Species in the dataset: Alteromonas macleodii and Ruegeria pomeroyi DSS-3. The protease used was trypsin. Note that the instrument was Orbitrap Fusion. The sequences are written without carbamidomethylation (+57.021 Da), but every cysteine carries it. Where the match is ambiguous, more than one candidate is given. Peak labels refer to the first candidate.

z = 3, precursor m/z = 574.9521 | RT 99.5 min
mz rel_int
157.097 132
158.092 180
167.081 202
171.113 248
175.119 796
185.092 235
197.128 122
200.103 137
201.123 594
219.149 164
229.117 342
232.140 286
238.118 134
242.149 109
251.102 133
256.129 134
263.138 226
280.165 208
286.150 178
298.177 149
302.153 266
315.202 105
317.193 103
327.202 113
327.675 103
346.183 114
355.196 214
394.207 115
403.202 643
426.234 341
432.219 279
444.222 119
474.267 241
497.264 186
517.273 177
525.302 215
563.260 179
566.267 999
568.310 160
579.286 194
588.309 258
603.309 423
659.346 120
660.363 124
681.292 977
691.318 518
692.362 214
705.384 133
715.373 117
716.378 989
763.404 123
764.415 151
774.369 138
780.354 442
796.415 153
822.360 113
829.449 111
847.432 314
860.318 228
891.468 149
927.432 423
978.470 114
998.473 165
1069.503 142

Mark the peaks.
158.092 [y1-NH3], 175.119 [y1], 201.123 [a2], 229.117 [b2], 298.177 [a3], 346.183 [y3], 403.202 [y4], 426.234 [int. PSLQ], 566.267 [y5], 568.310 [int. PSLQAA], 681.292 [y6], 780.354 [y7], 796.415 [b8], 927.432 [y8], 998.473 [y9], 1069.503 [y10]

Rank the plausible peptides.
VEPSLQAAFVDYGGNR (confidence 0.99)
Likely co-fragmented peptide: AAHLDALAQIGAAAEAAR/3 at m/z 573.98, with 317.193 [y3], 517.273 [y5], 579.286 [b6], 588.309 [y6], 659.346 [y7], 763.404 [b8], 829.449 [y9], 891.468 [b9]